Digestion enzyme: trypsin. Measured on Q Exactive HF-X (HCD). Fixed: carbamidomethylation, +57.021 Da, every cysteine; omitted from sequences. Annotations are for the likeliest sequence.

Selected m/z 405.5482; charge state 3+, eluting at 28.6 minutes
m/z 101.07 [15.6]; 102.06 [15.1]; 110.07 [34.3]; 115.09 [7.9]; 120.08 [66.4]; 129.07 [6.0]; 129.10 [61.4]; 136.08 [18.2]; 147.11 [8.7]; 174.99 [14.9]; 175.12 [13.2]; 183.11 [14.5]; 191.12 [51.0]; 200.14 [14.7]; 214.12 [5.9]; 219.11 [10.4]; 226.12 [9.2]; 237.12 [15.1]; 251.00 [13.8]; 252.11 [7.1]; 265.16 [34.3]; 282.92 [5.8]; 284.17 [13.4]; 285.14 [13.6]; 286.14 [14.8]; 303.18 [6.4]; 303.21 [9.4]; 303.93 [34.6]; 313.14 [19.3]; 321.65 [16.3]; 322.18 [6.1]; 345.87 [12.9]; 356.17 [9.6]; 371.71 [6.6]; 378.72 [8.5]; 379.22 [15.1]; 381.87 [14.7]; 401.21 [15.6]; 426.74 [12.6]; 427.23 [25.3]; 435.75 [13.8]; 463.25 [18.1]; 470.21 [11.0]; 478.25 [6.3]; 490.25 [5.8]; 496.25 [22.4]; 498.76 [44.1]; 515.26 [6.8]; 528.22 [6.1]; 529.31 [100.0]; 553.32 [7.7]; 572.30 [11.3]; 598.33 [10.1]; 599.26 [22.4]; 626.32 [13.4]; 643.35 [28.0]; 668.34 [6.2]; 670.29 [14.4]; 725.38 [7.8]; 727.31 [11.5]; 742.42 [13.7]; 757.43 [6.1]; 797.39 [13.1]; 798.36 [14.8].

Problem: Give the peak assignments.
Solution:
| m/z | ion |
|---|---|
| 175.12 | y1 |
| 303.18 | y2 |
| 553.32 | y4 |
| 668.34 | y5 |
| 797.39 | y6 |
| 463.25 | y7 2+ |
| 498.76 | y8 2+ |
| 572.30 | y9 2+ |
| 381.87 | y9 3+ |
| 219.11 | b2 |
| 490.25 | y8-NH3 2+ |
| 401.21 | b4-NH3 |
| 191.12 | a2 |
| 101.07 | Imm-Q |
| 102.06 | Imm-E |
| 110.07 | Imm-H |
| 120.08 | Imm-F |

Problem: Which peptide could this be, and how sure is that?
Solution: AFAKEDHLQR
Confidence: almost certain